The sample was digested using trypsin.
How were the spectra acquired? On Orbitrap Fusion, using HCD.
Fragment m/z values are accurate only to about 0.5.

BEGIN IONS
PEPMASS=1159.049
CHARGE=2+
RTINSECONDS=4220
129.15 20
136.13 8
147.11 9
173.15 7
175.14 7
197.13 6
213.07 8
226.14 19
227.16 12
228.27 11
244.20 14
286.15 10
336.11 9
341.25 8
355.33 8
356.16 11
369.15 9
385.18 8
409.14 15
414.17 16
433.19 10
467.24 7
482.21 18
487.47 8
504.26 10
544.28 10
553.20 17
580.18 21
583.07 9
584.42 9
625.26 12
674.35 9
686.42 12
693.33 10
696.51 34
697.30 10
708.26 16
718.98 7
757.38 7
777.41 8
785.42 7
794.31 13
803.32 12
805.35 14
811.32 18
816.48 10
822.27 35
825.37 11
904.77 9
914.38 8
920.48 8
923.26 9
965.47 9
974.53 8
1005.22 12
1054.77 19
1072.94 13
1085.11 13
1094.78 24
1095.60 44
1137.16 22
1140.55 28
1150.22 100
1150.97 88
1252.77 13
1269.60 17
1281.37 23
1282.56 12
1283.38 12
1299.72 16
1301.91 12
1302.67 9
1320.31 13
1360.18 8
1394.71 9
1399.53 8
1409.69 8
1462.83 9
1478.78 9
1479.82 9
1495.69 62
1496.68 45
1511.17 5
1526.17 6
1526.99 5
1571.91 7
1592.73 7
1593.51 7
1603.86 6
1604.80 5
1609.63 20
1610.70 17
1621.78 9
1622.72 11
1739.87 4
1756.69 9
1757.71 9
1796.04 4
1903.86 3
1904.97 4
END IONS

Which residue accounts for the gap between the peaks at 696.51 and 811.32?
It works out to 114.81, which fits aspartate (D) (residue mass 115.03).

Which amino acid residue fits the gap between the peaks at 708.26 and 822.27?
Subtraction gives 114.01, which matches the residue mass of asparagine (N) (114.04).

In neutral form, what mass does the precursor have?
A neutral mass of 2316.083 Da follows from (m/z − 1.00728) × 2.

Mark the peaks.
1150.22 -> p-H2O++, 1150.97 -> p-NH3++, 1495.69 -> y_13, 1496.68 -> y_13 M+1, 822.27 -> b_7, 696.51 -> y_6, 1140.55 -> y_10, 1609.63 -> y_14, 226.14 -> b_2, 482.21 -> y_4, 811.32 -> y_7, 1269.60 -> y_11, 1610.70 -> y_14 M+1, 708.26 -> b_6, 414.17 -> b_4, 244.20 -> y_2-H2O, 805.35 -> b_7-NH3, 794.31 -> y_7-NH3 or a_7, 1622.72 -> b_14 M+1, 544.28 -> b_5-NH3, 1621.78 -> b_14, 1756.69 -> y_15, 1757.71 -> y_15 M+1, 136.13 -> immonium Y, 175.14 -> y_1, 1592.73 -> y_14-NH3, 1603.86 -> b_14-H2O, 1739.87 -> y_15-NH3, 1904.97 -> y_16 M+1, 1903.86 -> y_16

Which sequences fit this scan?
KPGMFFNPEESELDLTYGSR, very strong, 99%

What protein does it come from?
Glucose-6-phosphate 1-dehydrogenase (g6pd.L, A0A8J1LEI1), residues 421 to 440.

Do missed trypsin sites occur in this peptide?
No.